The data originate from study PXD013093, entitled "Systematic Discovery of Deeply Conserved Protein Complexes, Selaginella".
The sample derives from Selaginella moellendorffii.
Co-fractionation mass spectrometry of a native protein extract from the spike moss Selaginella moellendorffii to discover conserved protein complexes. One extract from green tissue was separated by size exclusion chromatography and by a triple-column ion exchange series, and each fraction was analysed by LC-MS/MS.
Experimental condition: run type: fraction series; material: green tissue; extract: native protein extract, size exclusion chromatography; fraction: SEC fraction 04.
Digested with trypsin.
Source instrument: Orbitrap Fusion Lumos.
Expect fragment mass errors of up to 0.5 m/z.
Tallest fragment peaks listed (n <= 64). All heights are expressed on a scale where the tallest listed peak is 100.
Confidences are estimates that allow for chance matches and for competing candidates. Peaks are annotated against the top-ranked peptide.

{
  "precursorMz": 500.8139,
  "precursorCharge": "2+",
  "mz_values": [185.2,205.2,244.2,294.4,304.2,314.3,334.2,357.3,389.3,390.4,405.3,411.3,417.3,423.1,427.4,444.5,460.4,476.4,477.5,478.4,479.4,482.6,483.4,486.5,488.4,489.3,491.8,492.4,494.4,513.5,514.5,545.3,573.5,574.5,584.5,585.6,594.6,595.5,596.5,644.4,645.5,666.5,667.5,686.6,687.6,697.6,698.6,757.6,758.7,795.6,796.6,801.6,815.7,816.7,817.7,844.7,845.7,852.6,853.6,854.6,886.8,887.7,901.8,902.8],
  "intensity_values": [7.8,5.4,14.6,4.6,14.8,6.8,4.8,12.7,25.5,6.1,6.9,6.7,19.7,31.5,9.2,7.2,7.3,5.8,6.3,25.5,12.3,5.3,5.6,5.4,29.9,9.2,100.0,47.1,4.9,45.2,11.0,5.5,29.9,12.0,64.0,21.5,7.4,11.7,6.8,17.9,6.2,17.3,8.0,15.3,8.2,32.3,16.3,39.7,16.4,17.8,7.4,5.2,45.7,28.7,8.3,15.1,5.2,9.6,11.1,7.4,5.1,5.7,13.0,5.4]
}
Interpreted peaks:
244.2: y2
304.2: b3
357.3: y3
389.3: a4
417.3: b4
423.1: y8++
460.4: a5
488.4: b5
489.3: b5 13C
491.8: parent-H2O++
513.5: y5
514.5: y5 13C
545.3: b6
584.5: y6
585.6: y6 13C
644.4: b7
645.5: b7 13C
697.6: y7
698.6: y7 13C
757.6: b8
758.7: b8 13C
844.7: y8
845.7: y8 13C
901.8: y9
902.8: y9 13C
Candidate peptides:
- VGFIAGVIPK (confident)
PTMs: none
Formula: C49H81N11O11
Matched intensity: 56%
Bond coverage: 8 of 9
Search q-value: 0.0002
Neutral mass: 999.613 Da
Order not shown by the fragments: P9-K10